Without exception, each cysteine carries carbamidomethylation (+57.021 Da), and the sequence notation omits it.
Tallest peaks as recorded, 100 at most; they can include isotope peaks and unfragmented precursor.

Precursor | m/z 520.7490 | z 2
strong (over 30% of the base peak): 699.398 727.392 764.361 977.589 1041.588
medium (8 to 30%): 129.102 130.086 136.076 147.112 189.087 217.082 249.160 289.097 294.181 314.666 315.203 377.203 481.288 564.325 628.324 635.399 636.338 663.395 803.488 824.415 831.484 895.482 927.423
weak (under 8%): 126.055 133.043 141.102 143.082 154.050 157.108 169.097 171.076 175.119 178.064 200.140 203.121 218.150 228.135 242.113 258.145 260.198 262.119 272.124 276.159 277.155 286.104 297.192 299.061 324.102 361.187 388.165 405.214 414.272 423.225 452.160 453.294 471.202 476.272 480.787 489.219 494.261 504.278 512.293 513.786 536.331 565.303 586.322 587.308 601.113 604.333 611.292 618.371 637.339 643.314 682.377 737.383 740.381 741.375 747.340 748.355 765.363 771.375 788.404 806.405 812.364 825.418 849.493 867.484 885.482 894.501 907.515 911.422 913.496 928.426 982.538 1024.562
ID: SESTAAAEFK
Probability: 99%
PTMs: none | Calculated monoisotopic mass: 1039.4822 Da | Precursor error: +1.2 ppm | Residues whose order the peaks leave open: S1-E2
Fragment assignments: 129.102 -> y1-18, 130.086 -> y1-17, 147.112 -> y1, 189.087 -> a2, 217.082 -> b2, 277.155 -> y2-17, 286.104 -> b3-18, 294.181 -> y2, 405.214 -> y3-18, 423.225 -> y3, 494.261 -> y4, 565.303 -> y5, 636.338 -> y6, 637.339 -> y6 isotope, 737.383 -> y7, 806.405 -> y8-18, 824.415 -> y8, 825.418 -> y8 isotope
Probable second peptide in the scan: RPNLM(+15.99)VPAK/2 at m/z 521.30, with 218.150 -> y2, 315.203 -> y3, 414.272 -> y4, 481.288 -> b4, 628.324 -> b5, 727.392 -> b6, 885.482 -> y8, 895.482 -> b8

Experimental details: Sample details: organism: Cuerna striata; material: spermatostyles (pooled from several males); extract: SDS-PAGE gel slice, in-gel tryptic digest; fraction: gel slice 2. Digested with trypsin. Mass spectrometer: Orbitrap Fusion Lumos.